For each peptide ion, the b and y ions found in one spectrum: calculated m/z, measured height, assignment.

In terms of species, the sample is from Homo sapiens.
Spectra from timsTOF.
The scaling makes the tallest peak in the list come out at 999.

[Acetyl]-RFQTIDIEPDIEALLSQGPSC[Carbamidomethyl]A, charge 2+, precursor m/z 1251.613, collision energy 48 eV
#1 add_peak(434.170, 562) [y4]
#2 add_peak(491.192, 689) [y5]
#3 add_peak(619.250, 689) [y6]
#4 add_peak(688.378, 262) [b5]
#5 add_peak(706.282, 999) [y7]
#6 add_peak(819.367, 534) [y8]
#7 add_peak(916.489, 388) [b7]
#8 add_peak(1003.488, 873) [y10]
#9 add_peak(1045.531, 320) [b8]
#10 add_peak(1132.530, 359) [y11]
#11 add_peak(1370.695, 466) [b11]
#12 add_peak(1457.694, 281) [y14]
#13 add_peak(1699.821, 534) [y16]

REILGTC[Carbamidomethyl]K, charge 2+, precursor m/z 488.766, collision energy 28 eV
#1 add_peak(286.151, 114) [b2]
#2 add_peak(307.143, 381) [y2]
#3 add_peak(399.235, 150) [b3]
#4 add_peak(408.191, 138) [y3]
#5 add_peak(465.213, 145) [y4]
#6 add_peak(512.319, 274) [b4]
#7 add_peak(569.341, 478) [b5]
#8 add_peak(578.297, 255) [y5]
#9 add_peak(670.388, 999) [b6]
#10 add_peak(691.381, 141) [y6]
#11 add_peak(820.423, 196) [y7]
#12 add_peak(830.419, 383) [b7]

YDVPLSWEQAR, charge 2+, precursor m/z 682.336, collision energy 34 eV
#1 add_peak(279.098, 999) [b2]
#2 add_peak(378.166, 571) [b3]
#3 add_peak(503.257, 351) [y4]
#4 add_peak(689.337, 746) [y5]
#5 add_peak(776.369, 390) [y6]
#6 add_peak(861.414, 258) [b7]
#7 add_peak(889.453, 423) [y7]
#8 add_peak(986.505, 549) [y8]
#9 add_peak(1085.574, 170) [y9]

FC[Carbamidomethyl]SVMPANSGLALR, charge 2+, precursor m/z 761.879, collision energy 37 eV
#1 add_peak(308.106, 772) [b2]
#2 add_peak(395.138, 608) [b3]
#3 add_peak(472.324, 245) [y4]
#4 add_peak(494.207, 772) [b4]
#5 add_peak(722.300, 245) [b6]
#6 add_peak(730.421, 545) [y7]
#7 add_peak(793.337, 309) [b7]
#8 add_peak(801.458, 936) [y8]
#9 add_peak(898.510, 999) [y9]
#10 add_peak(907.380, 390) [b8]
#11 add_peak(1029.551, 472) [y10]
#12 add_peak(1128.619, 754) [y11]
#13 add_peak(1164.518, 381) [b11]
#14 add_peak(1215.651, 608) [y12]